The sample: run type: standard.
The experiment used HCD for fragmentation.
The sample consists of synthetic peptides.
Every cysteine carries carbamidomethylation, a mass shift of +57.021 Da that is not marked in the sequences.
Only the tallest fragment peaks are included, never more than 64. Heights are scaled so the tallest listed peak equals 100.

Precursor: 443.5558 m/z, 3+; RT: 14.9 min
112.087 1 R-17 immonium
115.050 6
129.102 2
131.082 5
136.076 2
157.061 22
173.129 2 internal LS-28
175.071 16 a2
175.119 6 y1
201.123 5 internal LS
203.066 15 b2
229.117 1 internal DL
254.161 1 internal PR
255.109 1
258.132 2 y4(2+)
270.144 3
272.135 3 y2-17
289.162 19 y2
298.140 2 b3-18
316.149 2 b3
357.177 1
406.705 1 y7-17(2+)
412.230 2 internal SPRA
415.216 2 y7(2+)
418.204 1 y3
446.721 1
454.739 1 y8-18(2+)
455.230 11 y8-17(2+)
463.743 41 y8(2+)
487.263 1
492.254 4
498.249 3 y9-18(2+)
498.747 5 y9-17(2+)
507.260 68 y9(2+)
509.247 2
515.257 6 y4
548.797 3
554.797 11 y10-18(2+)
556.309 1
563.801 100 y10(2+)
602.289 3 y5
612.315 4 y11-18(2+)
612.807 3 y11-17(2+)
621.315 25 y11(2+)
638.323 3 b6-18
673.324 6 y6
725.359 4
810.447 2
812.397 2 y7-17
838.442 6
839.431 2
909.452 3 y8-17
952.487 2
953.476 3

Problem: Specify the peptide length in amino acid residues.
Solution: 12 amino acid residues.

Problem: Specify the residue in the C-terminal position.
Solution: Arginine (R)

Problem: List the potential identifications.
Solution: SDLSPRASPENR
Reliability: very strong, 99%

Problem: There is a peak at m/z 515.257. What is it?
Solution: Ion: y4. m/z: 515.257. Corresponds to the last 4 residues (PENR), charge 1+.